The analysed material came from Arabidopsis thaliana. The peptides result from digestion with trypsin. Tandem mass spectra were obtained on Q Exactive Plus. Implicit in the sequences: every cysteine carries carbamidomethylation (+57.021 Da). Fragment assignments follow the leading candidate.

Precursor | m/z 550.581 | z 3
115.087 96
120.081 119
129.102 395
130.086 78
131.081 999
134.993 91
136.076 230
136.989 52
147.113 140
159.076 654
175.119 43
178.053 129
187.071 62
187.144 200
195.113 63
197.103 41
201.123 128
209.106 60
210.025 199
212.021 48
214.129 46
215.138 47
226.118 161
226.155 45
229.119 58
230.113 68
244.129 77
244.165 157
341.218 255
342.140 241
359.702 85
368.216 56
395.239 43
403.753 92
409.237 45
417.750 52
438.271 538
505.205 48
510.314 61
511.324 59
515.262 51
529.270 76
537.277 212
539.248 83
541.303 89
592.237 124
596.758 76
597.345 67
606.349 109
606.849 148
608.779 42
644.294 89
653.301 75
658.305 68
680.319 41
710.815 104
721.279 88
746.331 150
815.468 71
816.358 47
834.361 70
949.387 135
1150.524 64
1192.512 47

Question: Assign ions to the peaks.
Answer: 131.081 (a2), 159.076 (b2), 342.140 (y3), 136.076 (immonium Y), 746.331 (y13++), 949.387 (y8), 201.123 (int(DL-CO)), 592.237 (y5), 710.815 (y12++), 644.294 (y11-H2O++), 721.279 (y6), 539.248 (y9++), 244.129 (int(DK)), 596.758 (y10++), 653.301 (y11++), 834.361 (y7), 230.113 (b3), 187.071 (y2-H2O), 229.119 (int(DL)), 505.205 (y4), 1192.512 (y10)

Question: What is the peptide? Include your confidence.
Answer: SAADLDKDLESYHAD
Estimated confidence: 99%
Lower-ranked matches: none close

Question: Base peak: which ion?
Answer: The peak at m/z 131.081 is assigned to a2, which represents the first 2 residues (SA), charge 1+, minus CO.

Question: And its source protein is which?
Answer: THO complex subunit 4D (ALY4, Q6NQ72), residues 269 to 283; it is shared, with other genes numbering 2.